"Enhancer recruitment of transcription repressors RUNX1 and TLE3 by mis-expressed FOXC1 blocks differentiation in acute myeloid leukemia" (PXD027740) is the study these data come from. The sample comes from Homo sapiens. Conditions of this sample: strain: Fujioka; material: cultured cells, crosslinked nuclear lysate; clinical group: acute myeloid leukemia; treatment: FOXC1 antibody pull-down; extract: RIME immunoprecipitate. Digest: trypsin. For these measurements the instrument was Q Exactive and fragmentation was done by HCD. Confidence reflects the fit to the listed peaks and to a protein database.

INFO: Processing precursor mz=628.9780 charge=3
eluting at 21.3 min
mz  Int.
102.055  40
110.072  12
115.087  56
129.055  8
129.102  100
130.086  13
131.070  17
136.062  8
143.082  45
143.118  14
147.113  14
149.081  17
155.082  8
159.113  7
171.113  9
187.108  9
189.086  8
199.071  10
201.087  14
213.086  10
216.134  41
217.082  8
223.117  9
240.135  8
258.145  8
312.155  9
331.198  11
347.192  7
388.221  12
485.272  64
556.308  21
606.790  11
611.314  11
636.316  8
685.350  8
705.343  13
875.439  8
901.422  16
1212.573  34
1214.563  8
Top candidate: AAESVSKPDVSEEAPGPSK, probability 0.99
Formula: C79H129N21O32
Mass error: +0.5 ppm
Backbone bonds with an ion: 9 of 18
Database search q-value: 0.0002
Organism: Homo sapiens
Stretches of unproven order: E3-K7, P8-V10, S11-E12, P17-S18
Peak identities:
  147.113 y1
  331.198 y3
  388.221 y4
  485.272 y5
  556.308 y6
  685.350 y7
  901.422 y9
  1212.573 y12
  606.790 y12++
  143.082 b2
  129.102 y1-H2O
  130.086 y1-NH3
  216.134 y2-H2O
  705.343 y14-H2O++
  115.087 a2
  155.082 PG internal
  159.113 SV-CO internal
  187.108 SV internal
  189.086 ES-CO internal
  199.071 ES-H2O internal
  201.087 AE internal
  213.086 PD internal
  217.082 ES internal
  312.155 PDV internal
  102.055 immonium E